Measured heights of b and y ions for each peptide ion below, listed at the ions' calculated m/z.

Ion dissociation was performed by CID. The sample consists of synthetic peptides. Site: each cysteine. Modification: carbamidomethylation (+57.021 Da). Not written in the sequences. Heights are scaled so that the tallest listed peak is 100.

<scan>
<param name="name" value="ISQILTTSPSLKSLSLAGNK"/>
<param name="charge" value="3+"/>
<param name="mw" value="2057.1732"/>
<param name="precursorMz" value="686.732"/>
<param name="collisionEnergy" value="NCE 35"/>
<mz_array>329.182 389.214 442.266 459.274 502.298 555.350 589.330 607.859 651.375 656.398 678.890 701.899 702.414 735.432 752.422 757.445 778.948 789.446 808.965 835.490 844.477 865.507 871.009 899.520 929.536 973.052</mz_array>
<intensity_array>7 2 12 1 2 13 8 16 24 6 1 19 23 3 88 2 1 3 100 2 3 51 3 1 21 18</intensity_array>
<assignment>"b3+" "y4+" "b4+" "y9++" "y5+" "b5+" "y6+" "y12++" "y13++" "b6+" "b13++" "y14++" "y7+" "b14++" "y15++" "b7+" "b15++" "y8+" "y16++" "b16++" "b8+" "y17++" "b17++" "b18++" "y18++" "y19++"</assignment>
</scan>

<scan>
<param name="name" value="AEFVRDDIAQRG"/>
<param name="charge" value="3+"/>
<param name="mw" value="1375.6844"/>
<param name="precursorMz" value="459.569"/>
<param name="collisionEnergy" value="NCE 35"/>
<mz_array>201.087 216.122 272.664 348.155 360.199 387.691 417.193 431.236 447.224 465.741 473.735 509.254 515.275 544.320 573.283 588.810 603.325 653.331 833.379</mz_array>
<intensity_array>15 2 2 3 9 3 4 23 5 1 9 5 19 3 1 100 1 4 4</intensity_array>
<assignment>"b2+" "y4++" "y5++" "b3+" "y3+" "y7++" "b7++" "y4+" "b4+" "y8++" "b8++" "b9++" "y9++" "y5+" "b10++" "y10++" "b5+" "y11++" "b7+"</assignment>
</scan>

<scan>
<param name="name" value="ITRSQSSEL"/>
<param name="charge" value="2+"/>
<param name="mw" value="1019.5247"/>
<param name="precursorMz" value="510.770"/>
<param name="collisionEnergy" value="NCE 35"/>
<mz_array>215.139 261.145 348.177 371.240 380.701 435.209 445.222 454.228 458.272 586.331 650.299 673.363 760.395 806.400 889.437 907.448</mz_array>
<intensity_array>4 4 3 10 3 9 100 4 7 17 5 13 17 12 25 5</intensity_array>
<assignment>"b2+" "y2+" "y3+" "b3+" "b7++" "y4+" "b8++" "y8++" "b4+" "b5+" "y6+" "b6+" "b7+" "y7+" "b8+" "y8+"</assignment>
</scan>

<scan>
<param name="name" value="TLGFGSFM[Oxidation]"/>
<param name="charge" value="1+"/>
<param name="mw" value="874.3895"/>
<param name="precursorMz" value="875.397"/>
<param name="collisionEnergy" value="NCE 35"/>
<mz_array>313.122 400.154 457.175 476.250 563.282 604.244 661.265 710.351 774.349</mz_array>
<intensity_array>9 6 14 1 5 23 100 15 2</intensity_array>
<assignment>"y2+" "y3+" "y4+" "b5+" "b6+" "y5+" "y6+" "b7+" "y7+"</assignment>
</scan>

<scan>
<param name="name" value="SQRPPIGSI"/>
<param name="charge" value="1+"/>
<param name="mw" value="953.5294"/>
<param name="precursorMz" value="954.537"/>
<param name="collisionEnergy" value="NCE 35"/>
<mz_array>372.199 486.292 583.345 679.389 736.410 739.446 823.442 867.505</mz_array>
<intensity_array>40 7 100 4 6 7 13 2</intensity_array>
<assignment>"b3+" "y5+" "y6+" "b6+" "b7+" "y7+" "b8+" "y8+"</assignment>
</scan>

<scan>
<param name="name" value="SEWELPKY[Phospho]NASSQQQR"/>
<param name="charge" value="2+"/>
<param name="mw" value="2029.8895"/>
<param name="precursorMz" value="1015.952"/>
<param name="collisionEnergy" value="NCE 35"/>
<mz_array>303.178 403.161 431.236 532.204 559.295 645.288 646.327 693.812 733.359 742.341 750.354 804.396 814.875 907.915 918.439 928.896 972.436 1113.465 1161.468 1227.508 1289.563 1298.545 1385.577 1386.616 1499.700 1600.668 1728.727 1856.785</mz_array>
<intensity_array>1 4 4 12 5 17 14 27 15 4 42 10 1 45 18 1 1 4 19 3 14 3 2 100 8 2 1 2</intensity_array>
<assignment>"y2+" "b3+" "y3+" "b4+" "y4+" "b5+" "y5+" "y11++" "y6+" "b6+" "y12++" "y7+" "y13++" "y14++" "y8+" "b15++" "y15++" "b8+" "y9+" "b9+" "y10+" "b10+" "b11+" "y11+" "y12+" "b13+" "b14+" "b15+"</assignment>
</scan>

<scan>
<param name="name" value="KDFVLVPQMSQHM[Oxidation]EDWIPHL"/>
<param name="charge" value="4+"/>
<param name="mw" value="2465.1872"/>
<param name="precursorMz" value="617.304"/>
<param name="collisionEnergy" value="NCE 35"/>
<mz_array>351.713 366.214 464.269 490.266 513.896 529.789 573.305 588.933 597.274 601.280 603.350 661.303 663.306 665.377 702.419 704.819 705.864 770.340 779.381 780.404 834.369 882.895 901.416 927.530 994.456</mz_array>
<intensity_array>4 4 4 2 4 4 4 98 2 4 27 2 2 4 100 21 13 29 4 2 8 92 2 4 4</intensity_array>
<assignment>"b6++" "y3+" "b8++" "b4+" "y12+++" "b9++" "b10++" "y14+++" "y9++" "b15+++" "b5+" "y10++" "b16+++" "y5+" "b6+" "y11++" "b12++" "y12++" "b13++" "y6+" "y13++" "y14++" "b15++" "b8+" "b16++"</assignment>
</scan>